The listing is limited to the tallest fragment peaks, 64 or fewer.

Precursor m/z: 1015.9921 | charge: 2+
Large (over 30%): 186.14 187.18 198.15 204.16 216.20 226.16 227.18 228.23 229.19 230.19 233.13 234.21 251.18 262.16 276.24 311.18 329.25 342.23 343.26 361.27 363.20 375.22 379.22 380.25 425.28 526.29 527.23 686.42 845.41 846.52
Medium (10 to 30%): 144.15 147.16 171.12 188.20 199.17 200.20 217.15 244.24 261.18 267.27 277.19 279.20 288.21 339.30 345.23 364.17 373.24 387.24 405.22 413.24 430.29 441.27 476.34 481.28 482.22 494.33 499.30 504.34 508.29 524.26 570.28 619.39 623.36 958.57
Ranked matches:
1. NTINSDLSDILPEDVEEK	very high
Formula: C85H139N21O36; Precursor mass error: +0.2 ppm; Matched intensity: 22%; Bond coverage: 8 of 17; Measured neutral mass: 2029.970 Da; Termini: one end was not made by the enzyme; Residues the ladder does not order: N1-T2, N4-I10, L11-E13
Ions assigned:
y_1+	147.16
y_2+	276.24
y_3+	405.22
y_4+	504.34
y_5+	619.39
y_8+	958.57
b_2+	216.20
b_3+	329.25
y_3-H2O+	387.24
b_2-H2O+	198.15
b_3-H2O+	311.18
b_4-H2O+	425.28
y_7+ or b_8+	845.41

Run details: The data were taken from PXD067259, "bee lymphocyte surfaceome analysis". The sample was taken from Apis mellifera. Recorded for this sample: material: hemocytes; extract: cell-surface tryptic shaving peptides. The digest was prepared with trypsin. MS/MS on Orbitrap Exploris 240, fragmentation by HCD. Fragments were measured at unit resolution, so match them within 0.5 m/z.